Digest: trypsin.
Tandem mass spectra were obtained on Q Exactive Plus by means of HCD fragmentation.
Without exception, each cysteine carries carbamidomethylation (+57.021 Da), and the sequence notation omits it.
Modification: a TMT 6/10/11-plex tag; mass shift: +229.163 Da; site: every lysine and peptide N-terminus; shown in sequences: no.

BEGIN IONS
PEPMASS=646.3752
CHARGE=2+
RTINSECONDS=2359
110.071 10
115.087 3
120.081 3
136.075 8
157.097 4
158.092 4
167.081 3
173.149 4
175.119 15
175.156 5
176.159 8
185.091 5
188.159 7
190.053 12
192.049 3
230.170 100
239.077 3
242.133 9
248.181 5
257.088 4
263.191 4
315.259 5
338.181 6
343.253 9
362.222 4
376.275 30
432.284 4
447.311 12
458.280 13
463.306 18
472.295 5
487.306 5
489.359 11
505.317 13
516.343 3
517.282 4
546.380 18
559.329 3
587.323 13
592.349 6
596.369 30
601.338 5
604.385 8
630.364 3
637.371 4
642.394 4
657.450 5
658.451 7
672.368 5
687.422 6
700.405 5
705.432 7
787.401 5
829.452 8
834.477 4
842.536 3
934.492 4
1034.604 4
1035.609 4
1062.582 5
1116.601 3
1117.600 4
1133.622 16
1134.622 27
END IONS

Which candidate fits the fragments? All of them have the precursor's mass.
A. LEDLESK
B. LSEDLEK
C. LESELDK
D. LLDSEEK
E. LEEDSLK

Option: A; peptide: LEDLESK. Matched ions (b and y): 9 for A, 4 for B, 5 for C, 3 for D and 5 for E.

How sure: very likely, 95%
Peak labels: whole tag at 230.170 | y_1 at 376.275 | y_2 at 463.306 | b_3 at 587.323 | b_1 at 343.253 | b_5 at 829.452 | y_4 at 705.432 | y_4-H2O at 687.422 | y_3 at 592.349 | b_4 at 700.405 | b_2 at 472.295 | a_1 at 315.259 | precursor-H2O 2+ at 637.371 | a_3 at 559.329